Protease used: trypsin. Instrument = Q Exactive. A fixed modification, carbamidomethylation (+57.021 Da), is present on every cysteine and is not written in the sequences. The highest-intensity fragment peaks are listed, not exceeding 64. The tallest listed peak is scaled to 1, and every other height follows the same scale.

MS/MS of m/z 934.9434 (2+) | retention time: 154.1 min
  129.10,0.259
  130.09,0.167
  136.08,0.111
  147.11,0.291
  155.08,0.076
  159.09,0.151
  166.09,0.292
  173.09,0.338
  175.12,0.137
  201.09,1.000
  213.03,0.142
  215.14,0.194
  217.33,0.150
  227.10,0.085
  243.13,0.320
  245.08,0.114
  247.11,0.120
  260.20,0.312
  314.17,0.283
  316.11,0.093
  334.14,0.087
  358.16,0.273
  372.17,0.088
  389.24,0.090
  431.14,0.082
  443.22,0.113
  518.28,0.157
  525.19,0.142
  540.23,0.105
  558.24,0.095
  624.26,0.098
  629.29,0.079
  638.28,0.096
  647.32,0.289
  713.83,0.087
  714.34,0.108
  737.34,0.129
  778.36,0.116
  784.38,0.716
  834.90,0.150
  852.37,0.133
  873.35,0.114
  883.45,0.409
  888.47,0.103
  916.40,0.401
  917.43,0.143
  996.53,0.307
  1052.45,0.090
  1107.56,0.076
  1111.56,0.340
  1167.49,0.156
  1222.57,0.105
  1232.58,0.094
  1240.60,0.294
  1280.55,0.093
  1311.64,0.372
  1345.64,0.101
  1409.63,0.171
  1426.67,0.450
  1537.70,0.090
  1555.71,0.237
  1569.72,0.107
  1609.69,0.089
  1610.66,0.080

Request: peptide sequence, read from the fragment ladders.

Precursor at m/z 934.9434 and 2+, hence neutral mass 1867.872 Da.

From a start of water plus a proton (19.018), the y ions read from the C-terminal end:
y1 147.11: +128.09 = K
y2 260.20: +113.09 = L/I
y3 389.24: +129.04 = E
y4 518.28: +129.04 = E
y5 647.32: +129.04 = E
y6 784.38: +137.06 = H
y7 883.45: +99.07 = V
y8 996.53: +113.08 = L/I
y9 1111.56: +115.03 = D
y10 1240.60: +129.04 = E
y11 1311.64: +71.04 = A
y12 1426.67: +115.03 = D
y13 1555.71: +129.04 = E
From the last y ion to the whole peptide (MH+): 313.17 = a stretch of undetermined residues

For the b series, read from the N-terminus and start from a proton (1.007):
b2 201.09: +200.08 = a gap that could be A + E
b3 314.17: +113.08 = L/I
b4 443.22: +129.05 = E
b5 558.24: +115.02 = D
b(n) 873.35: +315.11 = a gap that could be E + W
b(n) 1609.69: +736.34 = a stretch of undetermined residues
Gap from the last b ion to MH+ - H2O: 241.18 = a gap that could be K + L/I

Reading, N- to C-terminus: [200.08 Da]LEDAEDLVHEEELK (unresolved stretches are given as masses). I and L are not distinguished.

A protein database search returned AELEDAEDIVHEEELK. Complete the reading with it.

AE accounts for the 200.08 gap (calc. 200.080).
Whole peptide: calculated 1867.869 Da, measured 1867.872.

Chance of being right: 99%
Annotation: y1-H2O (129.10), y1-NH3 (130.09), y1 (147.11), a2 (173.09), b2 (201.09), int EL-CO (215.14), int EL (243.13), int ED (245.08), y2 (260.20), b3 (314.17), int EDA (316.11), int LED (358.16), y3 (389.24), int DAED (431.14), b4 (443.22), y4 (518.28), int HEEE (525.19), b5-H2O (540.23), b5 (558.24), y5 (647.32), y12++ (713.83), y13++ (778.36), y6 (784.38), y14++ (834.90), b8 (873.35), y7 (883.45), y8 (996.53), y9 (1111.56), y10 (1240.60), y11 (1311.64), y12-NH3 (1409.63), y12 (1426.67), y13-H2O (1537.70), y13 (1555.71), b14 (1609.69)